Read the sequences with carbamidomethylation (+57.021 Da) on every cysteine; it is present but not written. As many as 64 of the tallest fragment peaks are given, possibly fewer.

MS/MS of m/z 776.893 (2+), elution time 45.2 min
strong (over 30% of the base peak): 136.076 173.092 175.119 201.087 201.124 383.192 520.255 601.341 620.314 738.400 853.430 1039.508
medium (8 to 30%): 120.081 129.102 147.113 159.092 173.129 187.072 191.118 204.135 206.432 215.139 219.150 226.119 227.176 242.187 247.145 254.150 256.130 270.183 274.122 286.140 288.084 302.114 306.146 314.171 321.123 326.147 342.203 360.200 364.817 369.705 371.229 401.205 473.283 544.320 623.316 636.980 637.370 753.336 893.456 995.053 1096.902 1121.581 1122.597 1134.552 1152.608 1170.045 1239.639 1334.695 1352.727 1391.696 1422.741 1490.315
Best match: AELSLWDHGALANR [90%]
PTMs: none
Molecular formula: C68H105N21O21
Theoretical neutral mass: 1551.7794 Da
Precursor neutral mass: 1551.771 Da
Peak labels:
y1 175.119
y3 360.200
y4 473.283
y5 544.320
y6 601.341
y7 738.400
y7^2+ 369.705
y8 853.430
y9 1039.508
y9^2+ 520.255
y11^2+ 620.314
b2 201.087
b3 314.171
b4 401.205
y12-H2O 1334.695
b4-H2O 383.192
a2 173.092
int LS-CO 173.129
int LS 201.124
int WD 302.114
W immonium 159.092

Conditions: The biological material was derived from Homo sapiens. Experimental condition: clinical group: histologically normal; time: adult; material: monocytes; extract: basic reversed-phase peptide fractionation; method: basic reversed-phase fractionation, LTQ Orbitrap Elite; fraction: 26. Spectra were acquired by HCD fragmentation.